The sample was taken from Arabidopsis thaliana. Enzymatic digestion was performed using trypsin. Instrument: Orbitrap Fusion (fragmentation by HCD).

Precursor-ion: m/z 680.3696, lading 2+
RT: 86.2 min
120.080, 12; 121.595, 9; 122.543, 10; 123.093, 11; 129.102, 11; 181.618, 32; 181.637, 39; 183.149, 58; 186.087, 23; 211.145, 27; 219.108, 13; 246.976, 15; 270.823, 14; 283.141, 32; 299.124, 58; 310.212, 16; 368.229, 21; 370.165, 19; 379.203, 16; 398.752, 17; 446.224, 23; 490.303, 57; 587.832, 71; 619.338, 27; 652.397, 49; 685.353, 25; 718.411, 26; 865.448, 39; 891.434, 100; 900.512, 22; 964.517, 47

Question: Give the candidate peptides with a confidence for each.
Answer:
* ANPIVM(+15.99)VEPFVK (99%)

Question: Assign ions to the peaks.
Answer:
imm(F): 120.080
y1-H2O: 129.102
b2: 186.087
b3: 283.141
internal-PIV: 310.212
b4-NH3: 379.203
y4: 490.303
y10 2+: 587.832
y5: 619.338
y6: 718.411
y7: 865.448
y8: 964.517